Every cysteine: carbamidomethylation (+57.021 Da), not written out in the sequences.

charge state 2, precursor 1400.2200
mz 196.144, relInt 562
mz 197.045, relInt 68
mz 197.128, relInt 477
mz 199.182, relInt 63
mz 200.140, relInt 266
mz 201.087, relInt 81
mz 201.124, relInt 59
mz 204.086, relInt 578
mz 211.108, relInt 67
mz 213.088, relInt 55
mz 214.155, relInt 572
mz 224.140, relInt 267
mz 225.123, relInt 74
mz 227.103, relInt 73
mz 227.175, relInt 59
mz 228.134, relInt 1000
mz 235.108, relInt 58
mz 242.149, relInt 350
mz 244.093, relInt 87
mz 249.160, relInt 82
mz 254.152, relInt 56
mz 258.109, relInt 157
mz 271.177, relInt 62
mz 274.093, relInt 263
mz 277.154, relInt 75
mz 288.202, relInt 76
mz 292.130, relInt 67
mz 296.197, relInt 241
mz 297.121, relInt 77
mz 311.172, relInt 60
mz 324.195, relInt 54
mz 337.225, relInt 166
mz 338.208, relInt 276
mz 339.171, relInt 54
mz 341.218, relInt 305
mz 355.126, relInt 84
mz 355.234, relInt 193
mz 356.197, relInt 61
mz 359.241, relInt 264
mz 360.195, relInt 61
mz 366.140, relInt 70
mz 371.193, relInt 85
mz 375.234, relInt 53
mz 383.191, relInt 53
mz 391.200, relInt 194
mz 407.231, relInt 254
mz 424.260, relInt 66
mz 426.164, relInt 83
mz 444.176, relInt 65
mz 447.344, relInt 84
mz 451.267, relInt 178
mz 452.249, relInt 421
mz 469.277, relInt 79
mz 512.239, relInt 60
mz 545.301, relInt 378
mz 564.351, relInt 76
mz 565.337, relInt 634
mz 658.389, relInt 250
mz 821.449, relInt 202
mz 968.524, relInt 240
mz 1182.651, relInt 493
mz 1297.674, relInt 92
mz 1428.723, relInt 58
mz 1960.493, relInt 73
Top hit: QILNLYAEENAIEDTIFYLGEALR selected as M+1 (90%)
Calculated mass: 2797.4174 Da; Intensity explained: 67%; Backbone bonds with an ion: 11 of 23; Species: Homo sapiens
Ions assigned: IL-CO internal 199.18; LN-CO internal 200.14; AE internal 201.09; a(2) 214.16; b(2)-H2O 224.14; b(2)-NH3 225.12; IL internal 227.18; LN internal 228.13; YA internal 235.11; b(2) 242.15; EN internal 244.09; LY-CO internal 249.16; GEA internal 258.11; y(2)-NH3 271.18; LY internal 277.15; y(2) 288.20; b(3)-H2O 337.23; b(3)-NH3 338.21; ILN internal 341.22; b(3) 355.23; y(3) 359.24; LGEA internal 371.19; NLY internal 391.20; AEEN internal 444.18; b(4)-H2O 451.27; b(4)-NH3 452.25; b(4) 469.28; y(5) 545.30; b(5)-H2O 564.35; b(5)-NH3 565.34; y(6) 658.39; y(7) 821.45; y(8) 968.52; y(10) 1182.65; y(11) 1297.67

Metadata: Species sampled: Homo sapiens. Conditions of this sample: material: urinary exosomes. The digesting enzyme was trypsin. Fragmentation = HCD.